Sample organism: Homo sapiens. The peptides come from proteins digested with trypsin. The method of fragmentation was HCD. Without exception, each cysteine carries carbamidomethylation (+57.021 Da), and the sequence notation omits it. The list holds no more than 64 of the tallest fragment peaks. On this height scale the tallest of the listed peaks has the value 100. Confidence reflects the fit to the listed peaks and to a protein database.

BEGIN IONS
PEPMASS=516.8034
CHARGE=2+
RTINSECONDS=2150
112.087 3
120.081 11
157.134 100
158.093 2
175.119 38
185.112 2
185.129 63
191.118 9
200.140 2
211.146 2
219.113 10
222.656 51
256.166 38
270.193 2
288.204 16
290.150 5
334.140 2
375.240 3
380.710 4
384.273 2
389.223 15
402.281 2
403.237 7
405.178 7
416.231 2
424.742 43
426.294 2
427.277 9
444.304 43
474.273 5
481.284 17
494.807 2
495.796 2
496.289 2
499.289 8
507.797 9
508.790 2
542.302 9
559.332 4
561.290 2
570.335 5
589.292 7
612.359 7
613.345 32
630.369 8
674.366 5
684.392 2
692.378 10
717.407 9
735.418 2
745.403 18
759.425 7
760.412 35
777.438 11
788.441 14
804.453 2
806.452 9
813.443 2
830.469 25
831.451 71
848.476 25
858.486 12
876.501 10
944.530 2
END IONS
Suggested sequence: AIAFADRLR 0.99
PTMs: none
Chemical formula: C46H77N15O12
Precursor mass error: +4.5 ppm
Share of listed intensity explained: 83%
Bonds covered: 8 of 8
From protein: Glutamyl-tRNA(Gln) amidotransferase subunit C, mitochondrial (GATC, O43716)
Neutral mass: 1031.592 Da
Peak labels:
- imm. R-NH3, 112.087
- imm. F, 120.081
- a2, 157.134
- y1-NH3, 158.093
- y1, 175.119
- b2, 185.129
- int. AF-CO, 191.118
- int. AF, 219.113
- b3, 256.166
- y2-H2O, 270.193
- y2, 288.204
- int. AFA, 290.150
- int. FAD, 334.140
- a4, 375.240
- y6-NH3^2+, 380.710
- y6^2+, 389.223
- b4, 403.237
- int. AFAD, 405.178
- y7-NH3^2+, 416.231
- y7^2+, 424.742
- y3-H2O, 426.294
- y3-NH3, 427.277
- y3, 444.304
- b5, 474.273
- y8^2+, 481.284
- precursor-H2O^2+, 507.797
- y4-NH3, 542.302
- y4, 559.332
- y5-H2O, 612.359
- y5-NH3, 613.345
- y5, 630.369
- a7, 717.407
- b7, 745.403
- y6-H2O, 759.425
- y6-NH3, 760.412
- y6, 777.438
- y7-H2O, 830.469
- y7-NH3, 831.451
- y7, 848.476
- b8, 858.486
- y8-NH3, 944.530